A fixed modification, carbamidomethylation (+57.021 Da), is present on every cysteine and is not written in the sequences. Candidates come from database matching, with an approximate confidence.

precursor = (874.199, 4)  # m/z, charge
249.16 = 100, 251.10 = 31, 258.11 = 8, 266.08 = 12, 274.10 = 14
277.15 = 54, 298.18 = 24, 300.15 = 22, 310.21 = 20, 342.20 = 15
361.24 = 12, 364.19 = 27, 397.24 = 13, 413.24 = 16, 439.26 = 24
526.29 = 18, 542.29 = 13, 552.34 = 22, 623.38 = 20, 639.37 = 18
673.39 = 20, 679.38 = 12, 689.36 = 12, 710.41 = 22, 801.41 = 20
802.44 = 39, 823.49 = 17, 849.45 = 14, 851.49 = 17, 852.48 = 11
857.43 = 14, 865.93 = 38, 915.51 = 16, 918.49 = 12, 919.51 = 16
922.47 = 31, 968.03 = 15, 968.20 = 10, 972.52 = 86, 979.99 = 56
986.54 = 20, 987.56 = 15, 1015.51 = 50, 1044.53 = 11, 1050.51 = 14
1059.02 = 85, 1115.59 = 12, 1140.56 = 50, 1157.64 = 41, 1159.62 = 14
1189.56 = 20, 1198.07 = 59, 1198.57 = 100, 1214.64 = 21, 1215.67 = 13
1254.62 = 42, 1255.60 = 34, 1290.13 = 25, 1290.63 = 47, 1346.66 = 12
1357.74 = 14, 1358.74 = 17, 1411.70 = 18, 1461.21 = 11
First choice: LYSPLVELALDYSADLEEDSIGKPTHEFTLK
Confidence in the match: 0.99
Intensity explained: 77%
Backbone bonds with an ion: 18 of 30
Source protein: Bifunctional lysine-specific demethylase and histidyl-hydroxylase (NEMVEDRAFT_v1g230798, A7SRW5)
Position in protein: 204-234
Precursor neutral mass: 3492.767 Da
Ion assignments: 249.16 a2+, 251.10 internal YS, 274.10 internal SAD, 277.15 b2+, 298.18 internal SPL, 300.15 internal ALD, 310.21 internal PLV, 342.20 internal LVE, 361.24 y3+, 364.19 b3+, 397.24 internal SPLV, 413.24 internal VELA, 439.26 internal PLVE, 552.34 internal PLVEL, 623.38 internal PLVELA, 673.39 b6+, 679.38 y12++, 801.41 y14++, 802.44 b7+, 857.43 y15-NH3++, 865.93 y15++, 915.51 b8+, 922.47 y16++, 972.52 y8+, 979.99 y17++, 1015.51 y18++, 1050.51 y19-NH3++, 1059.02 y19++, 1140.56 y20++, 1157.64 y10+, 1189.56 y21-NH3++, 1198.07 y21++, 1198.57 y21++ 13C, 1254.62 y22++, 1290.13 y23++, 1290.63 y23++ 13C, 1346.66 y24++, 1357.74 y12+, 1358.74 y12+ 13C

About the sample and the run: Material from Nematostella vectensis was analysed. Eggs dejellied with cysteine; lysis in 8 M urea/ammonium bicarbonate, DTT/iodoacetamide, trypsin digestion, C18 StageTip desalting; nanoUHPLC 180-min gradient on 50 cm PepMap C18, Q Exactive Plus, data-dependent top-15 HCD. The peptides come from proteins digested with trypsin. The experiment used HCD for fragmentation.